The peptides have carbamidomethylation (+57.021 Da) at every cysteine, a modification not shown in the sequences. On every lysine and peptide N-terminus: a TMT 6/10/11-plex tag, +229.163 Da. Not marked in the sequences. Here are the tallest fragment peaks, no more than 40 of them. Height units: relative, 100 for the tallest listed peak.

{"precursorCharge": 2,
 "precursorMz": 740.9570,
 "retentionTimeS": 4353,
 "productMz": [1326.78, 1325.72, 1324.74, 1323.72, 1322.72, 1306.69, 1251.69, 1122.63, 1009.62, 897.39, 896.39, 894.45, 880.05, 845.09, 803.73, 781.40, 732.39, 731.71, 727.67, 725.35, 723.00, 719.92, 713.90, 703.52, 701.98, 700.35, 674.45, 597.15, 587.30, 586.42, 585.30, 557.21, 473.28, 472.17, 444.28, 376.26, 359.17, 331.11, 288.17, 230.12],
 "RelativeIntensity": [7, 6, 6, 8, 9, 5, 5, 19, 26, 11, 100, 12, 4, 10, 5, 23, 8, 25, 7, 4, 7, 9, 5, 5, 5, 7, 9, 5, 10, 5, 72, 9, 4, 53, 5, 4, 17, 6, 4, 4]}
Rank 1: ELLPVIGQNLR - almost certain, 99%
Mods: only the fixed ones | Chemical formula: C64[13C]4H118N17[15N]O18 | Precursor mass error: +1.2 ppm | Matched intensity: 76% | From protein: Protein HIRA (Hira, Q61666) | Protein positions: 987-997 | Species: Mus musculus | Observed mass: 1479.899 Da | Residues whose order the peaks leave open: P4-V5, G7-N9
Explained peaks: y2 at 288.17; a1 at 331.11; b1 at 359.17; a2 at 444.28; b2 at 472.17; b2 isotope at 473.28; a3 at 557.21; b3 at 585.30; b3 isotope at 586.42; y5 at 587.30; y6 at 700.35; precursor-H2O 2+ at 731.71; b5 at 781.40; b6 at 894.45; y8 at 896.39; y8 isotope at 897.39; y9 at 1009.62; y10 at 1122.63; b10 at 1306.69

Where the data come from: Sample origin: Mus musculus. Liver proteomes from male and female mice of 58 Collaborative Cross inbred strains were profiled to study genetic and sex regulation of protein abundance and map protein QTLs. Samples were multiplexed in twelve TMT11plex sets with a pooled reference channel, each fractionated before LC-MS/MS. The sample: material: liver; strain: Collaborative Cross inbred strains (mixed); mixed: 10 Collaborative Cross mice of both sexes plus pooled reference channel. Digestion was done with trypsin. Instrument used: Orbitrap Fusion Lumos. Fragmentation used: CID. Fragment masses are of low resolution, good to about 0.5 m/z.